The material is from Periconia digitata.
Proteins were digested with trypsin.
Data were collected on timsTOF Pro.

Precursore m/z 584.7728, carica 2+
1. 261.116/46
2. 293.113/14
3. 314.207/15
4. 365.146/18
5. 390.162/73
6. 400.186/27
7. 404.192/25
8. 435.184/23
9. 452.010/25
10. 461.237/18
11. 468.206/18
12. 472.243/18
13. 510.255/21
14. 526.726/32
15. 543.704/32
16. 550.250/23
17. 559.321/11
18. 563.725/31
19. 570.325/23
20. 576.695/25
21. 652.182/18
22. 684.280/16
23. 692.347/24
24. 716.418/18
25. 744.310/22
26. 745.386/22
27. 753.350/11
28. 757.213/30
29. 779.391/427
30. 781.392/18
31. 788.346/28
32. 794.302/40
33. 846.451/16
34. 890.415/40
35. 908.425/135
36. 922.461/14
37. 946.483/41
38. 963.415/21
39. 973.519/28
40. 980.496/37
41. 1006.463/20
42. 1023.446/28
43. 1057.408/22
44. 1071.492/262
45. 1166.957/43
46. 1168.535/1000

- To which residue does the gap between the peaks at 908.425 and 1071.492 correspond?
  The separation is 163.067, consistent with tyrosine (Y) at residue mass 163.063.

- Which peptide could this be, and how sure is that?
  PYEPTAEFSK
Est. probability: 99%
Runners-up: -

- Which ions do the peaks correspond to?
  390.16 [b3], 435.18 [internal AEFS], 510.26 [y4], 779.39 [y7], 788.35 [b7], 890.42 [y8-H2O], 908.43 [y8], 1071.49 [y9]

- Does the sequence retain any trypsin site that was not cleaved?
  No missed sites.

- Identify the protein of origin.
  Proteasome activator subunit 4 (PDIGIT_LOCUS3582, A0A9W4U764), residues 1657 to 1666.